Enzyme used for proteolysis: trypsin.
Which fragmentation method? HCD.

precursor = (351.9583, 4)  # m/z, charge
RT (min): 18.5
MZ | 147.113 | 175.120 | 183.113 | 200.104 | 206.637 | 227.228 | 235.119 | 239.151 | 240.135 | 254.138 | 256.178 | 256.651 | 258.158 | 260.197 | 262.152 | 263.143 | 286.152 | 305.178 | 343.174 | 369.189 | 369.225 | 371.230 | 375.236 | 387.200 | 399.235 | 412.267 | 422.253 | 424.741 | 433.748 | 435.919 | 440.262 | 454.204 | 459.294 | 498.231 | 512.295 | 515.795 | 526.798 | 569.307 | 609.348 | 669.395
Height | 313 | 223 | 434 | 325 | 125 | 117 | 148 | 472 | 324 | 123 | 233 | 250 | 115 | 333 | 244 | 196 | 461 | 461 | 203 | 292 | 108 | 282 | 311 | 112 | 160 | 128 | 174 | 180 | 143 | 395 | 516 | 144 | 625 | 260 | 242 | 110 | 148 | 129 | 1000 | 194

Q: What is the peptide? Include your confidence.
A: VRPSVEKPHISR - confident

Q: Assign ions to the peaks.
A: 175.120 y1, 235.119 PH internal, 239.151 b2-NH3, 256.178 b2, 256.651 y4++, 262.152 y2, 305.178 y5++, 369.225 y6++, 375.236 y3, 412.267 a4, 422.253 b4-H2O, 424.741 y7-H2O++, 433.748 y7++, 435.919 y11+++, 440.262 b4, 512.295 y4, 515.795 b9++, 526.798 y9++, 609.348 y5

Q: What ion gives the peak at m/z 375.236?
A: The signal at m/z 375.236 is annotated y3: the last 3 residues (ISR), charge 1+.